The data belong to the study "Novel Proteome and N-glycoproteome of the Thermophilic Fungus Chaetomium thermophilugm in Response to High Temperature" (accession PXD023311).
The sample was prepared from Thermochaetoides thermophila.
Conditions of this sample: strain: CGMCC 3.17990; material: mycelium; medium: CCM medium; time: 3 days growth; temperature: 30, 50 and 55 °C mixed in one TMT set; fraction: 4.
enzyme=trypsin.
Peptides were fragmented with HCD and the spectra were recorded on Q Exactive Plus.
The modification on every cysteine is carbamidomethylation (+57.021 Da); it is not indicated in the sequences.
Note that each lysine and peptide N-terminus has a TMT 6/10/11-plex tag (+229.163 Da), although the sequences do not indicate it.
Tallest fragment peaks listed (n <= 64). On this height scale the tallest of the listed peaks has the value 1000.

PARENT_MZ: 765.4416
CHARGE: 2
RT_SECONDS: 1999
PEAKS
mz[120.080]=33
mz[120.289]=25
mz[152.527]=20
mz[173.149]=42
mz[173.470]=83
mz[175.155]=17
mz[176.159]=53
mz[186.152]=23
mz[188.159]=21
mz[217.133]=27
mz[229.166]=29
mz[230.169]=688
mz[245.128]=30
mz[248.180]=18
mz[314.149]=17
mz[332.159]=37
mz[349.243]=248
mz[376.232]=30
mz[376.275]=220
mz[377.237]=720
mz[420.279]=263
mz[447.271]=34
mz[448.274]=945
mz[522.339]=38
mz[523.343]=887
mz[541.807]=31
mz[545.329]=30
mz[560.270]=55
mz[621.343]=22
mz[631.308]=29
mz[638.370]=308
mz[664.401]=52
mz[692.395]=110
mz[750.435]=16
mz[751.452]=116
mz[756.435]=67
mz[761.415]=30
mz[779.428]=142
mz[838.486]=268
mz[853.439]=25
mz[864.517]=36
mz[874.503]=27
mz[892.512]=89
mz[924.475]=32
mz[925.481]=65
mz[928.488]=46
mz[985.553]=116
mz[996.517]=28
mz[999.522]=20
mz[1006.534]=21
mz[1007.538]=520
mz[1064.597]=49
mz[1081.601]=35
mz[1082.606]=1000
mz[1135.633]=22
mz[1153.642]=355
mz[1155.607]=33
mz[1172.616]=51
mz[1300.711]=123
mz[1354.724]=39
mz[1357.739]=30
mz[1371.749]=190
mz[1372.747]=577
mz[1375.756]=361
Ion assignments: y1 +K (376.28) | y2 +F (523.34) | y3 +D (638.37) | y4 +I (751.45) | y4^2 (376.23) | y5 +S (838.49) | y6 +F (985.55) | y7 +P (1082.61) | y7^2 (541.81) | y8 +A (1153.64) | b1 +F (377.24) | b2 +A (448.27) | b3 +P (545.33) | b4 +F (692.40) | b5 +S (779.43) | b6 +I (892.51) | b7 +D (1007.54) | y3-NH3 (621.34) | y7-H2O (1064.60) | y8-H2O (1135.63) | b5-H2O (761.42) | b6-H2O (874.50) | a1 (349.24) | a2 (420.28) | a4 (664.40) | a6 (864.52) | precursor-H2O^2 (756.44) | int PF-CO (217.13) | int PF (245.13) | int PFS-H2O (314.15) | int PFS (332.16) | int PFSID (560.27) | immonium F (120.08) | whole tag (230.17)
Peptide: FAPFSIDFK
Reliability: 99%
Mods: only the fixed ones | Intensity explained: 78% | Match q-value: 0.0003 | Organism: Chaetomium thermophilum | Precursor neutral mass: 1528.869 Da